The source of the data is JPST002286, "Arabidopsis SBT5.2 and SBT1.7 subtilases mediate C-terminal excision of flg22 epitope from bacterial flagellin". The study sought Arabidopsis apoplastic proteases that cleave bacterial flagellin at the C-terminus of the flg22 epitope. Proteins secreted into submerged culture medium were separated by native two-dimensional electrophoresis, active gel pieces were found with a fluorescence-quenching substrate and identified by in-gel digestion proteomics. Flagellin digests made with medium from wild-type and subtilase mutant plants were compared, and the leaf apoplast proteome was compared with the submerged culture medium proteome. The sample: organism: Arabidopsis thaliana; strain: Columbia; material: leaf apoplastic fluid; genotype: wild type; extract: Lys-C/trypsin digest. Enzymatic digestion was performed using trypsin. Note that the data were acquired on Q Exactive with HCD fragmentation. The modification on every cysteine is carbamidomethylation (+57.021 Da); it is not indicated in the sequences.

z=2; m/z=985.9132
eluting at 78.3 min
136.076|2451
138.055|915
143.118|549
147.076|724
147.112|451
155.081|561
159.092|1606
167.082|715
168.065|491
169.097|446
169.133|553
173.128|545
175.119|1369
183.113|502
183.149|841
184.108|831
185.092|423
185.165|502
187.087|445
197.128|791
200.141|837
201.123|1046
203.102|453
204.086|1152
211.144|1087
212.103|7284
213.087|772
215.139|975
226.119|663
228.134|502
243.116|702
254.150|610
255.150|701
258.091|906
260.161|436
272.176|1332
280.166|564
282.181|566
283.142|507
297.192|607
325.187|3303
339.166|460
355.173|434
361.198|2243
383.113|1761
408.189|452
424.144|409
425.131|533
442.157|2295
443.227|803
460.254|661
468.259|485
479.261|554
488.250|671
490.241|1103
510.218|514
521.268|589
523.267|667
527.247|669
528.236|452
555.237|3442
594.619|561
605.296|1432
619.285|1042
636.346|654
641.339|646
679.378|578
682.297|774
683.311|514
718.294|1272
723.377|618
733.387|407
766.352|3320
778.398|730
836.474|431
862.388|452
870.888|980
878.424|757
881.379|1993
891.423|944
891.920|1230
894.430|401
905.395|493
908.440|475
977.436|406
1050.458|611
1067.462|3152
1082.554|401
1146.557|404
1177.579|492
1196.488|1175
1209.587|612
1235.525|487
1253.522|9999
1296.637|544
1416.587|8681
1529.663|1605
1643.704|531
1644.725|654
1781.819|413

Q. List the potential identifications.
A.
  DDPNLYGEWDFEEWR	99%

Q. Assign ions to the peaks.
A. 136.076 Y immonium; 159.092 W immonium; 175.119 y1; 184.108 int(PN-CO); 185.092 int(DP-CO); 200.141 int(NL-CO); 212.103 int(PN); 213.087 int(DP); 228.134 int(NL); 325.187 int(PNL); 361.198 y2; 424.144 b4-H2O; 425.131 b4-NH3; 442.157 b4; 488.250 int(PNLY); 490.241 y3; 527.247 a5; 555.237 b5; 619.285 y4; 766.352 y5; 870.888 y13 2+; 881.379 y6; 1067.462 y7; 1196.488 y8; 1235.525 y9-H2O; 1253.522 y9; 1416.587 y10; 1529.663 y11; 1643.704 y12

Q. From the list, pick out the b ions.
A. b4 and b5.

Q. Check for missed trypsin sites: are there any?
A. The peptide contains none.

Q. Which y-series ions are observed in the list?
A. y1, y2, y3, y4, y5, y6, y7, y8, y9, y10, y11, y12 and y13.